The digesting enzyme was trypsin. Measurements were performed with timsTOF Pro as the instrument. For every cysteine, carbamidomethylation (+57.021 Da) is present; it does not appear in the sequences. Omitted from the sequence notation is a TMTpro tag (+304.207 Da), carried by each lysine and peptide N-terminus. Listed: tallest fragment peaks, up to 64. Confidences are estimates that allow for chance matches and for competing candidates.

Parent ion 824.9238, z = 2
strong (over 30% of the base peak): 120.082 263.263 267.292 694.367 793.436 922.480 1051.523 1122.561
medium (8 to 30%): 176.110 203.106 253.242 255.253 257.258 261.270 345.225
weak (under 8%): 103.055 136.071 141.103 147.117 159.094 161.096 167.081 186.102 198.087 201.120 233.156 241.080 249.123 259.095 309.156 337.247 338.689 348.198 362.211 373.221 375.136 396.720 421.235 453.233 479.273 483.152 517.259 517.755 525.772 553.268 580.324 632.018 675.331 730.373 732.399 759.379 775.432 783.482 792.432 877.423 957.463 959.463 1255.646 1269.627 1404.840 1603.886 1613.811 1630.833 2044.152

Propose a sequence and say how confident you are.
1. SSTNVEEAFFTL	high, 99%

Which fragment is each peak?
b2: 479.273
b3: 580.324
b4: 694.367
b5: 793.436
b6: 922.480
b7: 1051.523
b8: 1122.561
b9: 1269.627
y3-H2O: 362.211
b5-H2O: 775.432
int. FT: 249.123
Imm-F: 120.082

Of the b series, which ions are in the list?
b2, b3, b4, b5, b6, b7, b8 and b9.

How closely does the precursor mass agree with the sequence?
m/z calculated: 824.9231. Resulting error: +0.8 ppm.

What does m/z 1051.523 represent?
The ion b7 accounts for m/z 1051.523: the first 7 residues (SSTNVEE), charge 1+.